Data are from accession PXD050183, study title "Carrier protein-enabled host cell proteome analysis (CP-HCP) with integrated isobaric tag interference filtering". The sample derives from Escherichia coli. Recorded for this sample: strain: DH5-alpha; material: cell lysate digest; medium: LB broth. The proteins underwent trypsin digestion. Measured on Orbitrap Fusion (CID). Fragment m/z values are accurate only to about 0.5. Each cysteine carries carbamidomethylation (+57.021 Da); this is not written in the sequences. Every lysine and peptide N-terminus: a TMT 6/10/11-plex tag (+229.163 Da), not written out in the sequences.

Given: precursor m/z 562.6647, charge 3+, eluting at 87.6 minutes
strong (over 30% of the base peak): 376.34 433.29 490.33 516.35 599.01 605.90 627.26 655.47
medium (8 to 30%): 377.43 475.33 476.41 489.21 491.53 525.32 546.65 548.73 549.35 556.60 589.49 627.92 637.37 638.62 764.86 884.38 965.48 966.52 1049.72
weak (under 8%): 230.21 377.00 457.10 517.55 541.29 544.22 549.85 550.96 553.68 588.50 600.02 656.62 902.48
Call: LPDFLSFFGGK [very strong, 99%]
Mods: only the fixed ones; Elemental formula: C77[13C]8H126N14[15N]2O19; Theoretical neutral mass: 1684.9594 Da; Precursor error: +7.6 ppm; Explained intensity: 51%; Bond coverage: 5 of 10; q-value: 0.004; Organism: Escherichia coli; Measured neutral mass: 1684.972 Da; Residues whose order the peaks leave open: L1-S6
Matched peaks:
| m/z | ion |
|---|---|
| 376.34 | y1 |
| 433.29 | y2 |
| 490.33 | y3 |
| 637.37 | y4 |
| 902.48 | b6 |
| 1049.72 | b7 |
| 525.32 | b7++ |
| 599.01 | b8++ |
| 627.26 | b9++ |
| 516.35 | b7-H2O++ |